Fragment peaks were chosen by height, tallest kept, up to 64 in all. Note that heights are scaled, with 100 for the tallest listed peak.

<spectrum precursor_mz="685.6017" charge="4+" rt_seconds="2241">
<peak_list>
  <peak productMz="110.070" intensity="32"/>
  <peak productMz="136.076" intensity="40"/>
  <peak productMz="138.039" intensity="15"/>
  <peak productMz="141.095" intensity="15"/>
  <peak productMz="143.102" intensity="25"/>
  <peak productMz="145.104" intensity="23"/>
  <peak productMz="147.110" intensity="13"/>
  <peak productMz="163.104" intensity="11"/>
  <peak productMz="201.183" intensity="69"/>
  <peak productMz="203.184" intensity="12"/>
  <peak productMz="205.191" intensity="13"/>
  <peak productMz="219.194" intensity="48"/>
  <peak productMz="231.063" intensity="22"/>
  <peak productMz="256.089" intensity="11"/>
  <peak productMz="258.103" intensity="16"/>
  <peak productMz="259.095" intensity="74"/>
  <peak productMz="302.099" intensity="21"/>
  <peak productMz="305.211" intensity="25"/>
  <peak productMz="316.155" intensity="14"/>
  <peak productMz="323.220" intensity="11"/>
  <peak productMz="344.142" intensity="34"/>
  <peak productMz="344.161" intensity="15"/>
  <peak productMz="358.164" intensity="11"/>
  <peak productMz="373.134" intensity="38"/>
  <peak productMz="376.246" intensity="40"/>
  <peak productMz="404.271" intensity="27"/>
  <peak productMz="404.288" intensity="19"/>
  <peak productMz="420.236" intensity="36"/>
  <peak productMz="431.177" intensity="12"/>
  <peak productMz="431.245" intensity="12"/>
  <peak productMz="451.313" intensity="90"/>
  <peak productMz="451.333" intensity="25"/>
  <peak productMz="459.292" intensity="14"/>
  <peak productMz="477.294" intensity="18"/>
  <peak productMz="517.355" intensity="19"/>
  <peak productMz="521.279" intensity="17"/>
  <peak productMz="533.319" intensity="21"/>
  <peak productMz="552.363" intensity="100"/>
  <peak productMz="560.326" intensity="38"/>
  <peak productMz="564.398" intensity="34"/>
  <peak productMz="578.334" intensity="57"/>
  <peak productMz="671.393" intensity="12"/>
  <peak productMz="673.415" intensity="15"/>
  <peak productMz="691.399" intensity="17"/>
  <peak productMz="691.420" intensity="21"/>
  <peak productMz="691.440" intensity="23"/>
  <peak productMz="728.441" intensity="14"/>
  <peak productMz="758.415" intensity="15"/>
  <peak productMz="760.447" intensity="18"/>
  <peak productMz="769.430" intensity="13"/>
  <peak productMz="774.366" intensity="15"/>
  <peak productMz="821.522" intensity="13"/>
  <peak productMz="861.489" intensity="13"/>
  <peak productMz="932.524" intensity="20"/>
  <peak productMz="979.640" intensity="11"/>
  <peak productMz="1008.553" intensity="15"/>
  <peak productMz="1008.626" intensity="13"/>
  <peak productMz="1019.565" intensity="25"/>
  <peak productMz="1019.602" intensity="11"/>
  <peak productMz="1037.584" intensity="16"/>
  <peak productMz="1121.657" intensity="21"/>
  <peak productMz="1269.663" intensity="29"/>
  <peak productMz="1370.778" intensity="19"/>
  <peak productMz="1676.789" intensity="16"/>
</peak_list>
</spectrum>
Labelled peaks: 110.07 -> imm H, 136.08 -> imm Y, 305.21 -> intact tag, 420.24 -> b1, 451.31 -> y1, 459.29 -> y6-NH3²⁺, 521.28 -> b7²⁺, 533.32 -> b2, 564.40 -> y2, 769.43 -> b4, 774.37 -> b11²⁺, 821.52 -> y5, 1269.66 -> b9, 1676.79 -> b12
Peptide call: [iTRAQ8plex]-DLHVASNIDYDEEISAVLK[iTRAQ8plex]
Est. probability: 99%
Molecular formula: C107[13C]14H195N29[15N]2O40; Calculated monoisotopic mass: 2738.4588 Da; Error: -29.6 ppm; Share of listed intensity explained: 25%; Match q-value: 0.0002; Neutral mass: 2738.378 Da; Order taken from the database: H3-V4, A5-N7, I8-D9, Y10-D11, E13-I14, S15-V17

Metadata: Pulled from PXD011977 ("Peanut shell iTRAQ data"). Source organism: Arachis hypogaea. Sample details: run type: fraction series; material: shell; extract: high-pH reversed-phase peptide fraction; itraq channels: mixed treatment conditions. The proteins were cleaved with trypsin. The instrument used was TripleTOF 5600.